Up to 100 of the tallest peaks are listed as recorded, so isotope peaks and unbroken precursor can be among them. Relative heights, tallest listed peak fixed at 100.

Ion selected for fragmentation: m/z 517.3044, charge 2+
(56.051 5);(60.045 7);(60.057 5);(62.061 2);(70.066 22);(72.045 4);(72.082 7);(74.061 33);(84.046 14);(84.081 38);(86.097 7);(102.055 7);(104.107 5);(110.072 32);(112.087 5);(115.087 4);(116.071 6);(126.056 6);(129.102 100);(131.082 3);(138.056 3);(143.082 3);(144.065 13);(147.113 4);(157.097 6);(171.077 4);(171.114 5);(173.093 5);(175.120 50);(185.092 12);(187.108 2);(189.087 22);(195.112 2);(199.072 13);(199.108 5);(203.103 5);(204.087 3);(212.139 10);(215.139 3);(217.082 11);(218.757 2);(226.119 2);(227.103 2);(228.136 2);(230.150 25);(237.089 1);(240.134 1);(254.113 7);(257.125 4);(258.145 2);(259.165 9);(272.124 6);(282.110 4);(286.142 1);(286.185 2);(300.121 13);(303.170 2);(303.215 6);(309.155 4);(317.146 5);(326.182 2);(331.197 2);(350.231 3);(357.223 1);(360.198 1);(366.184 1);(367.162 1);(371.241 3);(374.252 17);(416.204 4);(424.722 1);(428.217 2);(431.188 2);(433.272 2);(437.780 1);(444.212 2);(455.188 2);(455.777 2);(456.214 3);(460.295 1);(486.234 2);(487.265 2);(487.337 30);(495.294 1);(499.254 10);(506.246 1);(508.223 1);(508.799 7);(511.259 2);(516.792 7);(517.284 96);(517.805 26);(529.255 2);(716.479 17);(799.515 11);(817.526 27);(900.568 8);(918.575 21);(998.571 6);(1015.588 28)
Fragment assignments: 175.120 y1; 303.215 y2; 374.252 y3; 487.337 y4; 716.479 y6; 817.526 y7; 918.575 y8; 217.082 b2; 286.185 y2-NH3; 357.223 y3-NH3; 350.231 y6-NH3++; 799.515 y7-H2O; 900.568 y8-H2O; 199.072 b2-H2O; 300.121 b3-H2O; 428.217 b4-H2O; 189.087 a2; 331.197 int TTK; 74.061 immonium T; 84.081 immonium K-NH3; 86.097 immonium L/I; 112.087 immonium R-NH3
Sequence: DTTKTIAKR
Probability correct: 99%
Close rivals: -
PTMs: none; Calculated mass: 1032.5928 Da; Explained intensity: 36%; Bond coverage: 7 of 8; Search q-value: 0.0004; Source protein: Adenylate kinase isoenzyme 5 (AK5, Q9Y6K8); Observed mass: 1032.594 Da; Order taken from the database: K4-T5

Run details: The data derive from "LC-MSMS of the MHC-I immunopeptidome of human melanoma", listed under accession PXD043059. Sample source (organism): Homo sapiens. The sample: extract: MHC class I immunoprecipitated peptides. Enzyme field: none; sample not digested. Note that the instrument was orbitrap.